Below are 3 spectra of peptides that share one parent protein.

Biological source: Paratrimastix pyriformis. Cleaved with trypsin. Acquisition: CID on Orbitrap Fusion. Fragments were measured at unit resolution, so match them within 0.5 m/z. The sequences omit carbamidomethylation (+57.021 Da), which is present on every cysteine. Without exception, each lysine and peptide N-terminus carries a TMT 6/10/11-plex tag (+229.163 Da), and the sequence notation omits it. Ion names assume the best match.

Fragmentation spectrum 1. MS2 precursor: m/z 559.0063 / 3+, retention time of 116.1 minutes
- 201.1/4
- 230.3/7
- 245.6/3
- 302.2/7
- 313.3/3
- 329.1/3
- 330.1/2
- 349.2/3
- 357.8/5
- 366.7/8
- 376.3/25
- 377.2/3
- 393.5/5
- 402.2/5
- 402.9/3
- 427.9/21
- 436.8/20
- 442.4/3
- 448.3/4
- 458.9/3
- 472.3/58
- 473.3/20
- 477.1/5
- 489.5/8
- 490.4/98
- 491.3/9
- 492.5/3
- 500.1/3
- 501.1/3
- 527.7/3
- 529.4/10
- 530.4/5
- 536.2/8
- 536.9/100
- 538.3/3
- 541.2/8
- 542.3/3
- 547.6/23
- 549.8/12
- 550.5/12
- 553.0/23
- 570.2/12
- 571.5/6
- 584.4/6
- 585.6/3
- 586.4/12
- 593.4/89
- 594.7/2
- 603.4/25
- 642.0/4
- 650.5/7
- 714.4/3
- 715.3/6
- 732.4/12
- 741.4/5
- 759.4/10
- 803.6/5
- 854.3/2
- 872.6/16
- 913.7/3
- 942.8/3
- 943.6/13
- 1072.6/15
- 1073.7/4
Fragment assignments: y(1) (376.3), y(2) (490.4), y(3) (603.4), y(3)++ (302.2), y(4) (732.4), y(4)++ (366.7), y(5) (803.6), y(5)++ (402.2), y(6)++ (458.9), y(8)++ (553.0), b(2) (442.4), b(3) (571.5), b(5) (759.4), b(6) (872.6), b(6)++ (436.8), b(7) (943.6), b(8) (1072.6), b(8)++ (536.9), b(9)++ (593.4), b(10)++ (650.5), y(3)-NH3 (586.4), b(6)-H2O++ (427.9), b(9)-H2O++ (584.4), b(7)++ or y(2)-H2O (472.3), y(1) iso1 (377.2), y(2) iso1 (491.3), b(8) iso1 (1073.7)
Top candidate: VIETSLAELNK 0.99

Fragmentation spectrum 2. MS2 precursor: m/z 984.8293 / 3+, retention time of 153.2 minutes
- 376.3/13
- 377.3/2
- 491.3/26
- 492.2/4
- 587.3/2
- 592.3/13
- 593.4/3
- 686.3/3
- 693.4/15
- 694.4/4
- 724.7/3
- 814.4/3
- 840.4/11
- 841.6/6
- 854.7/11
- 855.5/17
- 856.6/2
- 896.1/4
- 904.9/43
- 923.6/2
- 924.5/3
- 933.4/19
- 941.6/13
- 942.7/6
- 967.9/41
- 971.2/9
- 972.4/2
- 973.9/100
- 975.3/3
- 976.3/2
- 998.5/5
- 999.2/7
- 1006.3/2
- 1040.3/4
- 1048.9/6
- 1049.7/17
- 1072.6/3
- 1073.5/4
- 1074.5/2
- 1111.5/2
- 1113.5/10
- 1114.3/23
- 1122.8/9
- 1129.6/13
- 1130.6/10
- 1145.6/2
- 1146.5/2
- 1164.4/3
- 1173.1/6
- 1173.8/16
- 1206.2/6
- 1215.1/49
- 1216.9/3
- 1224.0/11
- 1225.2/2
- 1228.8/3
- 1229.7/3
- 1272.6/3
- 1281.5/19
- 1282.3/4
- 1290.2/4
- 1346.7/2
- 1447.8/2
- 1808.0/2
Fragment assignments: y(1) (376.3), y(2) (491.3), y(3) (592.3), y(4) (693.4), y(5) (840.4), y(6) (941.6), y(8) (1145.6), b(3) (587.3), b(4) (686.3), b(5) (814.4), b(8) (1073.5), b(10) (1346.7), b(11) (1447.8), b(13)++ (854.7), b(14) (1808.0), b(14)++ (904.9), b(15)++ (933.4), y(1) iso1 (377.3), y(2) iso1 (492.2), y(3) iso1 (593.4), y(4) iso1 (694.4), y(6) iso1 (942.7), b(8) iso1 (1074.5)
Top candidate: IEDVQGTTCLTNFVGM[+15.9949]TFTTDK 0.99

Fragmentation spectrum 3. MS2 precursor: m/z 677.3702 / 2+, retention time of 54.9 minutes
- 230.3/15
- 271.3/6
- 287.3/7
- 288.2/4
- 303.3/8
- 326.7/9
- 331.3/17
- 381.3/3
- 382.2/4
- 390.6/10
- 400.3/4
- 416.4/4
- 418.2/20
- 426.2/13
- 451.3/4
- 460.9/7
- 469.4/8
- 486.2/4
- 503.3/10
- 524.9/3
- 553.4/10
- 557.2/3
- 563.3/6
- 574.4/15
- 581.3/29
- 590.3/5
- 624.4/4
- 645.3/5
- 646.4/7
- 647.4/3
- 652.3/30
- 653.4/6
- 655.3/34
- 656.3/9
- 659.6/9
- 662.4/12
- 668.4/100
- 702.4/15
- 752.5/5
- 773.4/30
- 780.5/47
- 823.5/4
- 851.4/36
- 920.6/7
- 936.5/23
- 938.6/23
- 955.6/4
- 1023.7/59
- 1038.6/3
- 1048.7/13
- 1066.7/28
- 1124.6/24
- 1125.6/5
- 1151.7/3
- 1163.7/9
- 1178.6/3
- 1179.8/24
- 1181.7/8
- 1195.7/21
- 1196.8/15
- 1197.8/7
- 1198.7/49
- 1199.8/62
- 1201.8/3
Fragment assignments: y(3) (416.4), y(4) (503.3), y(5) (574.4), y(6) (702.4), y(7) (773.4), y(8) (936.5), y(9) (1023.7), b(1) (331.3), b(2) (418.2), b(3) (581.3), b(4) (652.3), b(5) (780.5), b(6) (851.4), b(7) (938.6), b(8) (1066.7), b(9) (1179.8), y(2)-NH3 (271.3), y(4)-NH3 (486.2), b(2)-H2O (400.3), b(3)-H2O (563.3), b(7)-H2O (920.6), b(8)-H2O (1048.7), a(1) (303.3), a(3) (553.4), a(4) (624.4), a(5) (752.5), a(6) (823.5), a(8) (1038.6), a(9) (1151.7), precursor-H2O++ (668.4), b(4) iso1 (653.4)
Top candidate: TSYAQASQLR 0.99

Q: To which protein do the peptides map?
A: Small ribosomal subunit protein eS1 (PAPYR_7899, A0ABQ9YMN6).

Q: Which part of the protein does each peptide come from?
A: VIETSLAELNK (66-76), IEDVQGTTCLTNFVGMTFTTDK (89-110), TSYAQASQLR (154-163).

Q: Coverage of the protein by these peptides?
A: 43 of 265 residues (16%).